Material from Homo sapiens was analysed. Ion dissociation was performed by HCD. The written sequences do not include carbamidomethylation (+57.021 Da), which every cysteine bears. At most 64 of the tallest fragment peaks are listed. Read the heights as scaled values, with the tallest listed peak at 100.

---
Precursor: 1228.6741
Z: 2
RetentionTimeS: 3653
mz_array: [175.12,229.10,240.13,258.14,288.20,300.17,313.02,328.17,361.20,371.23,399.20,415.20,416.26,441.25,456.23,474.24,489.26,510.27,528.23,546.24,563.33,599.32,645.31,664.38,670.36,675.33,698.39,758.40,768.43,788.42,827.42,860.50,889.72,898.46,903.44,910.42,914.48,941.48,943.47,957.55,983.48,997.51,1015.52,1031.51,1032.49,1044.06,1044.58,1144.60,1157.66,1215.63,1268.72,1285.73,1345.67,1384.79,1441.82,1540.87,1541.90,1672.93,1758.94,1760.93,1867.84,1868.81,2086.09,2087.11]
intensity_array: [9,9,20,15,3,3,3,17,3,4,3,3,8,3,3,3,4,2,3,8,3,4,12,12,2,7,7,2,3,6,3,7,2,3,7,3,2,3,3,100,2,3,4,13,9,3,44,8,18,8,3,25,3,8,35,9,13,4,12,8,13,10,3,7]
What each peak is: 175.12 = y1, 229.10 = internal-PM, 240.13 = b3-H2O, 258.14 = b3, 288.20 = y2, 328.17 = internal-PMV, 371.23 = b4, 415.20 = internal-PMVS, 416.26 = y3, 546.24 = internal-PMVSM, 563.33 = y4, 599.32 = b6, 645.31 = internal-PMVSMV, 664.38 = y5, 670.36 = internal-PPVTFQ, 698.39 = b7, 860.50 = y7, 898.46 = b9-H2O, 957.55 = y8, 997.51 = b10-H2O, 1015.52 = b10, 1044.58 = y9, 1157.66 = y10, 1285.73 = y11, 1384.79 = y12, 1441.82 = y13, 1540.87 = y14, 1758.94 = y16, 2086.09 = y19, 2087.11 = y19 iso1
Putative peptide: ASVLPMVSMVGVQLSPPVTFQLR (confidence 0.99)
PTMs: none; Chemical formula: C111H186N28O30S2; Explained intensity: 71%; Protein: Nucleoplasmin-2 (NPM2, Q86SE8); Protein's organism: Homo sapiens